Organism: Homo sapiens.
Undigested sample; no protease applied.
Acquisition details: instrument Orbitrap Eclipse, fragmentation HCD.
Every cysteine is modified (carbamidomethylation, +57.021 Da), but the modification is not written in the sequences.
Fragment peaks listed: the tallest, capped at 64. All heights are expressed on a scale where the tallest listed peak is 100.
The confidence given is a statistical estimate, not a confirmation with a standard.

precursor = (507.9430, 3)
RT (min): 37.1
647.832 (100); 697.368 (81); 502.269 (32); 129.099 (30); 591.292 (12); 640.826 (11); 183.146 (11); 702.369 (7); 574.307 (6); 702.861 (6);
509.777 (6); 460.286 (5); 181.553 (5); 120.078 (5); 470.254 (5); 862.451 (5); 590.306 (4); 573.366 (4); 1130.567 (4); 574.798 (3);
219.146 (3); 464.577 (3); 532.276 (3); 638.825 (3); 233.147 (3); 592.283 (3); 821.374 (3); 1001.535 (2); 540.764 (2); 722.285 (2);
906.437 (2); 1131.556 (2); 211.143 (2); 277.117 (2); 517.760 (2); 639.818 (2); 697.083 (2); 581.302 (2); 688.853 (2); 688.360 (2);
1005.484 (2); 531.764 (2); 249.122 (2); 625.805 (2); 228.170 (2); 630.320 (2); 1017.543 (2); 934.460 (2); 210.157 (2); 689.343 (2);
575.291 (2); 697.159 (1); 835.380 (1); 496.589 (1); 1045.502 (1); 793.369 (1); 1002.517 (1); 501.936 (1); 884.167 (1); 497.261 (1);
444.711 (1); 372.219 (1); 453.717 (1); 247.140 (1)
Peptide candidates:
  KVFERCELARTL	99%
Precursor error: -4.0 ppm | Matched intensity: 64% | Bonds covered: 8 of 11 | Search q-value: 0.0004 | Protein: Lysozyme C (LYZ, P61626) | Position in protein: 19-30 | Species: Homo sapiens | Observed mass: 1520.807 Da
Ions assigned:
imm F: 120.078
b2-H2O: 210.157
b2-NH3: 211.143
b2: 228.170
y2: 233.147
internal-FE-CO: 249.122
internal-FE: 277.117
y3-NH3: 372.219
y4: 460.286
prec-H2O+++: 501.936
prec-NH3+++: 502.269
y8++: 509.777
b8++: 531.764
y5: 573.366
y9++: 574.307
y10-H2O++: 638.825
y10++: 647.832
y11-H2O++: 688.360
y11-NH3++: 688.853
y11++: 697.368
y7: 862.451
y8-NH3: 1001.535
b8-NH3: 1045.502
y9-NH3: 1130.567